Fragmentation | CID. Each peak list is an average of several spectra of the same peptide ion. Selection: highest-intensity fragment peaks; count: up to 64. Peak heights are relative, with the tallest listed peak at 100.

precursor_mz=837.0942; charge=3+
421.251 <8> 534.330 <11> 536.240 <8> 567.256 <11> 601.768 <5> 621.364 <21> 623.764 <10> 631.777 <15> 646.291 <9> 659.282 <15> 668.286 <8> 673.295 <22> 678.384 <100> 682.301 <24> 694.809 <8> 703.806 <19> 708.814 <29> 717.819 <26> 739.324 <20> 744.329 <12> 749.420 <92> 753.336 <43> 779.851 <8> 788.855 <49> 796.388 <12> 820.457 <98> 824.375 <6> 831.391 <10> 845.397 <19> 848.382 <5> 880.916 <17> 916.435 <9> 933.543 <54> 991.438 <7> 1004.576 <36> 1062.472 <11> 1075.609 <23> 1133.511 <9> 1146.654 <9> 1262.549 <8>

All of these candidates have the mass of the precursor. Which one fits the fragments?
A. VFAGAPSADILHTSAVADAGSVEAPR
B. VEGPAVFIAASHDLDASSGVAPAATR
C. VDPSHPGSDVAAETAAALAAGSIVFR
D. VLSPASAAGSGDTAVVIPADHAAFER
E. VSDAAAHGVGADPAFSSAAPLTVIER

The answer is C, VDPSHPGSDVAAETAAALAAGSIVFR.

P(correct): 99%
Peak annotations:
421.251	y3
534.330	y4
536.240	b5
567.256	b12(2+)
621.364	y5
631.777	b13(2+)
673.295	b14-H2O(2+)
678.384	y6
682.301	b14(2+)
708.814	b15-H2O(2+)
717.819	b15(2+)
744.329	b16-H2O(2+)
749.420	y7
753.336	b16(2+)
779.851	b17-H2O(2+)
788.855	b17(2+)
820.457	y8
845.397	b18(2+)
880.916	b19(2+)
916.435	b20(2+)
933.543	y9
991.438	b10
1004.576	y10
1062.472	b11
1075.609	y11
1133.511	b12
1146.654	y12
1262.549	b13